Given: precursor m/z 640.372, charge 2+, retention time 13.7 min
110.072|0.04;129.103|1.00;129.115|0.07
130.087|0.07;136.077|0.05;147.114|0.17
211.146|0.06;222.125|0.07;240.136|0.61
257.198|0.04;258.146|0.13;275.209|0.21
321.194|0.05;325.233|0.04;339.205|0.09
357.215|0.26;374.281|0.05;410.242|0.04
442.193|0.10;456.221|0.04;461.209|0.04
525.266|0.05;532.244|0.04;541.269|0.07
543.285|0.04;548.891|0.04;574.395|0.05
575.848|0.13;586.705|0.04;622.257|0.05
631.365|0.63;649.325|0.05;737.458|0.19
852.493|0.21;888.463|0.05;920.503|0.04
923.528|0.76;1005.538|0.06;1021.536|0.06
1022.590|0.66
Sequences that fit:
1. EKVADYSLVKK - 0.99
Molecular formula: C58H98N14O18
Share of listed intensity explained: 86%
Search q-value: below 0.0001
Protein match: Glycosyltransferase (C3Y92_03570, A0A4P6HYF9)
Residues: 136-146
Annotated peaks: [(129.103, "y1-H2O"), (923.528, "y8"), (1022.590, "y9"), (631.365, "precursor-H2O 2+"), (240.136, "b2-H2O"), (357.215, "b3"), (275.209, "y2"), (852.493, "y7"), (737.458, "y6"), (147.114, "y1"), (575.848, "y10 2+"), (258.146, "b2"), (339.205, "b3-H2O"), (130.087, "y1-NH3"), (1005.538, "b9"), (136.077, "imm. Y"), (574.395, "y5"), (888.463, "b8-H2O"), (525.266, "b5-H2O"), (374.281, "y3"), (257.198, "y2-H2O"), (410.242, "b4-H2O"), (543.285, "b5")]

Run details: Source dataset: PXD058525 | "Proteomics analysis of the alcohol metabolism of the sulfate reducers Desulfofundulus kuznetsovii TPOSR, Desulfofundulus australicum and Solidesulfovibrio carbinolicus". The sample: material: cells; genotype: wild type; treatment: electron donor: methanol; dose: 20 mM; medium: sulfate basal medium with cobalt and vitamin B12; time: mid-exponential phase. Enzyme used for proteolysis: trypsin. Data were collected with HCD fragmentation on Orbitrap Exploris 480.